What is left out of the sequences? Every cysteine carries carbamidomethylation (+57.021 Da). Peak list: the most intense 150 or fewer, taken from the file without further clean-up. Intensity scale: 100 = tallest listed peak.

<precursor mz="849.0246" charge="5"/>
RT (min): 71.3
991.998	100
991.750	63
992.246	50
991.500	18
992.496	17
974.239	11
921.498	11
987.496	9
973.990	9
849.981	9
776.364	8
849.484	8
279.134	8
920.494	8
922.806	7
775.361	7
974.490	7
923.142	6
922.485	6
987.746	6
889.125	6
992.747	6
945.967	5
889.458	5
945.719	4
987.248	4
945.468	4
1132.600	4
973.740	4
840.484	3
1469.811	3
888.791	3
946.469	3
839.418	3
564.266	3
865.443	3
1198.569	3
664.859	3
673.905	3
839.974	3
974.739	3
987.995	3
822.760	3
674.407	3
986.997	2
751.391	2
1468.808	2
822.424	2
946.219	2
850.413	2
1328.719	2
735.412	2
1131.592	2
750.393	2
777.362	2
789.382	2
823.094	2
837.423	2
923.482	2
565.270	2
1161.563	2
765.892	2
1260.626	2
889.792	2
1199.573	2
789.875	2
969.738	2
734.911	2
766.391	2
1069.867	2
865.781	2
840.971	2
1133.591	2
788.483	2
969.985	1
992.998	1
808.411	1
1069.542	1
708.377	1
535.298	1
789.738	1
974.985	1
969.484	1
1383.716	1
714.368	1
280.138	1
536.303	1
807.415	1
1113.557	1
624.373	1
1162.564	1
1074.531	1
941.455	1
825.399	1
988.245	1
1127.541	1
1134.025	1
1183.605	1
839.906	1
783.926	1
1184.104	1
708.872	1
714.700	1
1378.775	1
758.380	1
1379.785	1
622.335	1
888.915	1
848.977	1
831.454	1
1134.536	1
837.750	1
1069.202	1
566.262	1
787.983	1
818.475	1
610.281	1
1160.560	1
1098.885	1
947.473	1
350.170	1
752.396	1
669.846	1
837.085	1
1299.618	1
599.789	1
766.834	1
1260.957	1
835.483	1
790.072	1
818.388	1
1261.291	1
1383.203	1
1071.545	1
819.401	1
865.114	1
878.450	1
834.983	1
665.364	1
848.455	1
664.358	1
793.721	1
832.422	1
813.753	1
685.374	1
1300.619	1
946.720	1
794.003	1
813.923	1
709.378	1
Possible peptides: {"VVIGVDENDQNAAKNNKGSVEAIVQATPDEVSSENRLAPY": 0.60}
Precursor neutral mass: 4240.087 Da
Ions assigned: 279.134 y2, 280.138 y2 M+1, 350.170 y3, 789.382 y14^2, 808.411 b8-H2O, 822.424 b24^3, 822.760 b24^3 M+1, 823.094 b24^3 M+2, 865.114 b25^3, 888.791 b26^3, 888.915 y16^2, 889.125 b26^3 M+1, 889.458 b26^3 M+2, 889.792 b26^3 M+3, 922.485 b27^3, 941.455 b9, 1069.202 b31^3, 1069.542 b31^3 M+1, 1069.867 b31^3 M+2, 1183.605 b23^2, 1184.104 b23^2 M+1, 1383.203 b27^2, 1383.716 b27^2 M+1

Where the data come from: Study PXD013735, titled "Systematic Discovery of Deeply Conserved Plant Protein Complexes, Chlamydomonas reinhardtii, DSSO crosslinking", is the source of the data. Sample species: Chlamydomonas reinhardtii. Experimental condition: run type: fraction series; strain: UTEX 90; material: whole-cell native extract; treatment: DSSO crosslinking (0.5 mM, 1 hour); extract: size exclusion chromatography fraction of native extract; fraction: SEC fraction 6. The proteins were cleaved with chymotrypsin. These are CID spectra acquired on Orbitrap Fusion Lumos.